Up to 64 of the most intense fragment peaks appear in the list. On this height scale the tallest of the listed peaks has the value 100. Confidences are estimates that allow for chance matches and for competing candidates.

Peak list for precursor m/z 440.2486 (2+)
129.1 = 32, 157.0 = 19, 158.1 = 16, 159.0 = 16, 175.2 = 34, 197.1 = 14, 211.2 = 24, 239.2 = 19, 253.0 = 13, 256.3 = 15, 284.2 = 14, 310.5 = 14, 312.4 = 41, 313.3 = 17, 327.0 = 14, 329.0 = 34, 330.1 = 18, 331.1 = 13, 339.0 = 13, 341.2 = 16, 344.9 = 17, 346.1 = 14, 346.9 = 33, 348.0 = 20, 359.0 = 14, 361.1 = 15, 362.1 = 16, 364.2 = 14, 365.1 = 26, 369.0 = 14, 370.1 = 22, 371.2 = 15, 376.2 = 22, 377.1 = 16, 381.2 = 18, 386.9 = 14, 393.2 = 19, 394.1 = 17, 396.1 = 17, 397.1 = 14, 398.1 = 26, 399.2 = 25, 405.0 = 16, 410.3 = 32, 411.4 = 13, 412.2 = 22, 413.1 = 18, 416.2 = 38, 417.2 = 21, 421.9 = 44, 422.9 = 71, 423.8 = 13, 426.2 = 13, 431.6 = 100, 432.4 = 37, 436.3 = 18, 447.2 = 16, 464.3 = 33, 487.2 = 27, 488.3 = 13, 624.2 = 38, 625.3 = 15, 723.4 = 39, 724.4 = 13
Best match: RVHAPSGR (0.99)
Modified residues: none
Theoretical neutral mass: 878.4835 Da
Error: -0.9 ppm
Explained intensity: 25%
Measured neutral mass: 878.483 Da
Matched peaks:
y(1)	175.2
y(4)	416.2
y(5)	487.2
y(6)	624.2
y(7)	723.4
b(2)	256.3
b(3)	393.2
b(4)	464.3
b(2)-NH3	239.2
b(3)-NH3	376.2
b(4)-NH3	447.2
a(1)	129.1
y(6) isotope	625.3
y(7) isotope	724.4

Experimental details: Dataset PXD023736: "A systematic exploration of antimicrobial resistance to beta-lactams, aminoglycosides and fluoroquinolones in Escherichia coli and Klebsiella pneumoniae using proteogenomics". The sample was obtained from Escherichia coli. Proteolysis: trypsin. Instrument: Orbitrap Fusion Lumos (fragmentation by HCD). Fragment tolerance: 0.5 m/z.